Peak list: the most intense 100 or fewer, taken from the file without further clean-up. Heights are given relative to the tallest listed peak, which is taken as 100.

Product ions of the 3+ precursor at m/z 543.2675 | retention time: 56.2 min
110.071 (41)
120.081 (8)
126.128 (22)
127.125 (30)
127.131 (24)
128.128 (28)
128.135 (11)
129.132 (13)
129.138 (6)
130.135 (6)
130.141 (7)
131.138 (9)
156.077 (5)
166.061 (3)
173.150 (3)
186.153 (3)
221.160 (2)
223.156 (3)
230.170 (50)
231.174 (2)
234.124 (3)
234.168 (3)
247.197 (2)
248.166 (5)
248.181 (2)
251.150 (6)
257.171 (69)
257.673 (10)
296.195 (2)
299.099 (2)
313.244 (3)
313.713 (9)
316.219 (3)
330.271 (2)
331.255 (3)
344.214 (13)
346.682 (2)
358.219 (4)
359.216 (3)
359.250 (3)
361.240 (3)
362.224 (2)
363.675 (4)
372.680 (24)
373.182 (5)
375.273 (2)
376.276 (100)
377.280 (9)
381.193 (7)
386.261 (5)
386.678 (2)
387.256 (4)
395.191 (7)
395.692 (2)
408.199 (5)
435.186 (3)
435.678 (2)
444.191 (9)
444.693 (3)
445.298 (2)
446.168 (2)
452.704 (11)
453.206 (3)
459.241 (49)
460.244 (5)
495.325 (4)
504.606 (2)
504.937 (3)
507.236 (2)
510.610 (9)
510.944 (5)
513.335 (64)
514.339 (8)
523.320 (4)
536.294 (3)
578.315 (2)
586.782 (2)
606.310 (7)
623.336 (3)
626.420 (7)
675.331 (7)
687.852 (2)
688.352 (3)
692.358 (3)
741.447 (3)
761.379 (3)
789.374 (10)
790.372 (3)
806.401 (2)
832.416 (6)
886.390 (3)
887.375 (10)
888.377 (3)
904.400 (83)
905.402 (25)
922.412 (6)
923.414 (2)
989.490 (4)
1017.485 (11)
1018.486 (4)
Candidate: [TMT6plex]-NDFS[Phospho]NDLHK[TMT6plex], near certain
Modified residues: a TMT 6/10/11-plex tag on the N-terminus, phosphorylation on S4 and a TMT 6/10/11-plex tag on K9 | Elemental formula: C62[13C]8H109N16[15N]2O24P | Calculated monoisotopic mass: 1626.7809 Da | Error: -0.1 ppm | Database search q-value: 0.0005 | Protein: Malaria antigen (PF3D7_1325400, Q8IE65) | Protein positions: 412-420 | Observed mass: 1626.781 Da
Fragment annotation: 110.071 is immonium H, 120.081 is immonium F, 126.128 is tag reporter, 127.125 is tag reporter, 127.131 is tag reporter, 128.128 is tag reporter, 128.135 is tag reporter, 129.132 is tag reporter, 129.138 is tag reporter, 130.135 is tag reporter, 130.141 is tag reporter, 131.138 is tag reporter, 223.156 is LH-CO internal, 230.170 is intact tag, 231.174 is intact tag 13C, 251.150 is LH internal, 257.171 is y2++, 257.673 is y2++ 13C, 313.713 is y3++, 316.219 is a1, 344.214 is b1, 359.250 is y1-NH3, 362.224 is y4-H2O++, 376.276 is y1, 377.280 is y1 13C, 459.241 is b2, 460.244 is b2 13C, 495.325 is y2-H2O, 510.610 is parent-H3PO4+++, 510.944 is parent-H3PO4+++ 13C, 513.335 is y2, 514.339 is y2 13C, 536.294 is y7-H3PO4++, 578.315 is a3, 606.310 is b3, 626.420 is y3, 675.331 is b4-H3PO4, 741.447 is y4, 789.374 is b5-H3PO4, 790.372 is b5-H3PO4 13C, 904.400 is b6-H3PO4, 905.402 is b6-H3PO4 13C, 1017.485 is b7-H3PO4, 1018.486 is b7-H3PO4 13C

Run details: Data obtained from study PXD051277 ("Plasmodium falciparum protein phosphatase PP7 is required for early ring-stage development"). The specimen is from Plasmodium falciparum 3D7. Conditions of this sample: strain: 3D7 DiCre PP7-HA:loxP; material: schizonts (saponin-lysed parasite pellet); medium: RPMI 1640 with Albumax II in human erythrocytes; extract: SMOAC phosphopeptide enrichment, basic reversed-phase fractionation; tmt channels: vehicle (DMSO) vs rapamycin-induced PP7 disruption, 5 each; fraction: fraction 4. Peptides were produced with trypsin as the protease. The fragmentation method was HCD, and the measurements were made on Orbitrap Eclipse.